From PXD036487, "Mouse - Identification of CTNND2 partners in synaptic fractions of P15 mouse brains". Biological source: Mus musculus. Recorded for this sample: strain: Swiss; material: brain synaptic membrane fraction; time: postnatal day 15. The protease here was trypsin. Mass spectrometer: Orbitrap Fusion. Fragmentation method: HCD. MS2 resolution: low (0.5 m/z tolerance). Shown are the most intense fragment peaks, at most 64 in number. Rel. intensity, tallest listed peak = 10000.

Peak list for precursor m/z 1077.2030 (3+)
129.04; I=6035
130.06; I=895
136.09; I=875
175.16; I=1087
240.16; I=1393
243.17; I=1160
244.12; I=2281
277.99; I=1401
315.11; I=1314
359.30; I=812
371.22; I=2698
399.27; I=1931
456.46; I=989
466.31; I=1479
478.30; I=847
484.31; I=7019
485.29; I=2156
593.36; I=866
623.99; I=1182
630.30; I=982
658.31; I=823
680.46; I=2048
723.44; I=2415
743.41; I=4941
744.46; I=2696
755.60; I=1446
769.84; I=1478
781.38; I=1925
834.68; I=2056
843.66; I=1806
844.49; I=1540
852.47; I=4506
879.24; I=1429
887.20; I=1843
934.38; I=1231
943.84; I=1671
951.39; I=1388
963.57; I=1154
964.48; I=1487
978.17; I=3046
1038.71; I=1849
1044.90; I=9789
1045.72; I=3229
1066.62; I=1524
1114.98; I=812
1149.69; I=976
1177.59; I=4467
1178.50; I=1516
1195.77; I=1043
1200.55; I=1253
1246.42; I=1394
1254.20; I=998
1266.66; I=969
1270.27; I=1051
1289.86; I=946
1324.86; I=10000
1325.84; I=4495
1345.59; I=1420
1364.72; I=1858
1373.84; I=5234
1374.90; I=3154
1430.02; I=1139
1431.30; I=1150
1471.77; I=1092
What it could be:
1. LEKIPIERESELTFSLS[Phospho]PDELGTSSIMK | 0.85
2. something unlisted | 0.15
Chemical formula: C138H230N33O51PS | Calculated monoisotopic mass: 3228.5877 Da | Error: -0.2 ppm | Cleavages seen: 11 of 27 | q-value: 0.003 | Protein's organism: Mus musculus
Interpreted peaks:
* 129.04 = y1-H2O+
* 243.17 = b2+
* 371.22 = b3+
* 466.31 = b4-H2O+
* 478.30 = y4+
* 484.31 = b4+
* 485.29 = b4+ iso1
* 680.46 = y13-H3PO4++
* 723.44 = y7+
* 769.84 = b13++
* 834.68 = b14-H2O++
* 843.66 = b14++
* 887.20 = b15++
* 943.84 = b16++
* 978.17 = b17-H3PO4++
* 1044.90 = prec-H3PO4+++
* 1066.62 = b18-H2O++
* 1177.59 = y11+
* 1178.50 = y11+ iso1
* 1195.77 = b10+
* 1254.20 = b21++
* 1364.72 = y24-H2O++
* 1373.84 = y24++